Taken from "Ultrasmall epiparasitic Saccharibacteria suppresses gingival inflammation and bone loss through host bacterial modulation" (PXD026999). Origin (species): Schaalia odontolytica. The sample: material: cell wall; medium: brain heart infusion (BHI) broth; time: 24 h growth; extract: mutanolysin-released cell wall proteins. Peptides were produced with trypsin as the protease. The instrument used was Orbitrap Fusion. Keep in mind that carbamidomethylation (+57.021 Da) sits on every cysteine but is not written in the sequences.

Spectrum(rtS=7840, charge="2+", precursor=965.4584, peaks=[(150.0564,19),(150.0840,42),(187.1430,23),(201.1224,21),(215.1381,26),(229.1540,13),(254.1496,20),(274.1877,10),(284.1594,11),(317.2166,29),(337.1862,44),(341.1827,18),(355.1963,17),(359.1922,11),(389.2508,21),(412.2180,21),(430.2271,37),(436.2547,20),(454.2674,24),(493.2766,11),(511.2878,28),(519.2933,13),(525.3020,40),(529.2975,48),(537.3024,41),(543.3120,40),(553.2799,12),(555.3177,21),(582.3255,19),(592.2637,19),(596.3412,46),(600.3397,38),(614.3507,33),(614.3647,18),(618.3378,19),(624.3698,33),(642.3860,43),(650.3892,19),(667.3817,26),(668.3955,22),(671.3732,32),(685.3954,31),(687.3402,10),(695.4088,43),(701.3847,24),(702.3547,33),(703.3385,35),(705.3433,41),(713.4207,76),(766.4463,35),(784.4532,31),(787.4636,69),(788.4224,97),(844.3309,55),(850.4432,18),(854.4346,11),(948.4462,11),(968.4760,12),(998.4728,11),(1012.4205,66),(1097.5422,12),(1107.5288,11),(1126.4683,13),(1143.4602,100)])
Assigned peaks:
- y8, 787.4636
- b8, 844.3309
- b10, 1012.4205
- b11, 1143.4602
- y2-H2O, 215.1381
Top hit: DGIQDADEPAMPGVTVTLT
Match confidence: 60%
Precursor neutral mass: 1928.902 Da